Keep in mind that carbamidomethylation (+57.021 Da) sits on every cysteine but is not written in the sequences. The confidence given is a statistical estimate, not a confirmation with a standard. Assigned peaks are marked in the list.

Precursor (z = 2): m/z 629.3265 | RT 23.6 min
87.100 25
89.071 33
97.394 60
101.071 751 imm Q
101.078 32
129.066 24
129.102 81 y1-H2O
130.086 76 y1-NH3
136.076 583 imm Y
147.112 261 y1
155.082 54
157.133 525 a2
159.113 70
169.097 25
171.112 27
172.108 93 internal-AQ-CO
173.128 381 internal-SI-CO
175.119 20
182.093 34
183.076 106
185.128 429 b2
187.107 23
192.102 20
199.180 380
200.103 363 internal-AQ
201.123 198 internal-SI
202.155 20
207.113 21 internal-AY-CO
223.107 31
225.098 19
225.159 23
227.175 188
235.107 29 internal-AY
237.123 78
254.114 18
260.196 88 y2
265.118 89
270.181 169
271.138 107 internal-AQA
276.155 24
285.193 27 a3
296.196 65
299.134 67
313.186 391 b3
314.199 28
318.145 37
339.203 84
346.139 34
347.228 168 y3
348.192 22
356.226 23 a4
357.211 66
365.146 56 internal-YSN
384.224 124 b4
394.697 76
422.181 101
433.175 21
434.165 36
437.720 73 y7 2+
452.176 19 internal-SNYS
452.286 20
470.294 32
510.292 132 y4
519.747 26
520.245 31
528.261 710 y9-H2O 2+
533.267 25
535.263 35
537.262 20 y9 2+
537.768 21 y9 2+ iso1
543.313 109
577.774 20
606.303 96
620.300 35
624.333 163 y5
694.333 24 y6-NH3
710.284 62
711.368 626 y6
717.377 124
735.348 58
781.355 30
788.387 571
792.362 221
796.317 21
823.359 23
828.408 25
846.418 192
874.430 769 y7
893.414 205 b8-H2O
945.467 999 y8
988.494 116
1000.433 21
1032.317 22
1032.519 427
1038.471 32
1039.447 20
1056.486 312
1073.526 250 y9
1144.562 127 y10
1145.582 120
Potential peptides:
#1 LAQAYSNYSIK (high, 99%)
Chemical formula: C57H88N14O18
Calculated mass: 1256.6401 Da
Precursor mass error: -1.3 ppm
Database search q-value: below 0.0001
Species: Nezara viridula
Measured neutral mass: 1256.638 Da
Residues whose order the peaks leave open: none
Probably co-isolated: LGVLSPASPSSSR (2+, m/z 629.35): 171.112 (b2), 175.119 (y1), 270.181 (b3), 470.294 (b5), 533.267 (y5), 620.300 (y6), 788.387 (y8)

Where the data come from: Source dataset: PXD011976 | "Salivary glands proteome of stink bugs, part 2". Source species: Nezara viridula. Sample details: material: salivary glands; sex and stage: mature female; extract: soluble protein extract, trypsin digest. The proteins had been digested by trypsin. Instrument used: Q Exactive Plus.